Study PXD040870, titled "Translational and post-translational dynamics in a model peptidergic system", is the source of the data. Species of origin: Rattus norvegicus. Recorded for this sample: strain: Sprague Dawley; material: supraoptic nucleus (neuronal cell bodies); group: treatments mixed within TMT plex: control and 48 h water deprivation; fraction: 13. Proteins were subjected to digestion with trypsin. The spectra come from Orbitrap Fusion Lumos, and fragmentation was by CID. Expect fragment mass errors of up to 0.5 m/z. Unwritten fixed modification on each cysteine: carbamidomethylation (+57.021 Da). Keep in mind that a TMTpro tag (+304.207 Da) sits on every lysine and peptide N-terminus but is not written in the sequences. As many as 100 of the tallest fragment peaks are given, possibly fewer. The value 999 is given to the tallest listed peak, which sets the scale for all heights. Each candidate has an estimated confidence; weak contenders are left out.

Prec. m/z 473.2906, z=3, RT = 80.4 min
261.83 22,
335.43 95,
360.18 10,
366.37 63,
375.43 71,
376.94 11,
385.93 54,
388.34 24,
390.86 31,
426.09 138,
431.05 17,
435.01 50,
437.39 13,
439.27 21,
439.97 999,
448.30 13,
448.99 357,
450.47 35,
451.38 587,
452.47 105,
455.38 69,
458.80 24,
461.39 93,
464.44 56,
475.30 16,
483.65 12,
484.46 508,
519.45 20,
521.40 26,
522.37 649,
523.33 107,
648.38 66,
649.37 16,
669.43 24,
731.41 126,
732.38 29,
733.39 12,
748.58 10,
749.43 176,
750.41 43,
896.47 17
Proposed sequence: TIETFAK
Confidence: secure
Modified residues: only the fixed ones
Formula: C53[13C]14H110N10[15N]4O18
Calculated mass: 1416.8474 Da
Share of listed intensity explained: 86%
Bond coverage: 5 of 6
Measured neutral mass: 1416.850 Da
Ions assigned:
451.38  y1
522.37  y2
261.83  y2++
669.43  y3
335.43  y3++
385.93  y4++
450.47  y5++
648.38  b3
749.43  b4
375.43  b4++
896.47  b5
448.99  b5++
484.46  b6++
731.41  b4-H2O
366.37  b4-H2O++
439.97  b5-H2O++
452.47  y1 isotope
523.33  y2 isotope
649.37  b3 isotope
732.38  b4-H2O isotope
750.41  b4 isotope